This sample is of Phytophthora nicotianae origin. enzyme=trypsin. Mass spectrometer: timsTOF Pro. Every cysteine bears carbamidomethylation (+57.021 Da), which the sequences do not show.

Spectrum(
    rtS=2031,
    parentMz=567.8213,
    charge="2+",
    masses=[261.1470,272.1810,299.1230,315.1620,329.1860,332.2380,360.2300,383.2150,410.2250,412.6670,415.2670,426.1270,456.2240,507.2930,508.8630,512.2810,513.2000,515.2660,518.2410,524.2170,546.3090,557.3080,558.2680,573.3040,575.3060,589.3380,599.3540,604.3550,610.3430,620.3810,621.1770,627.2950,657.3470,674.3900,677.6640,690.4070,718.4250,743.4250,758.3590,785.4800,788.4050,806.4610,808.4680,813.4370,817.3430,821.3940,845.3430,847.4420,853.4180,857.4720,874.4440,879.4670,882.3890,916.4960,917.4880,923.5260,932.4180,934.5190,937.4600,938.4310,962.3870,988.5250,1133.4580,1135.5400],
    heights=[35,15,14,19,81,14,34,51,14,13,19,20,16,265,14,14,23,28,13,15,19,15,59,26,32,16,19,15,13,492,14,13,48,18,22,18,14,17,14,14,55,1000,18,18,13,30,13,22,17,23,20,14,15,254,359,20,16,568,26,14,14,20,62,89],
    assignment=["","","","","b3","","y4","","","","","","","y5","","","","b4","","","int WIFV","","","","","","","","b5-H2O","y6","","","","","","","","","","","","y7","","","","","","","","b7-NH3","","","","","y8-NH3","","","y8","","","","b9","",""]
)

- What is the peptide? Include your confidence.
  1. SLQWIFVGGK, probability 0.99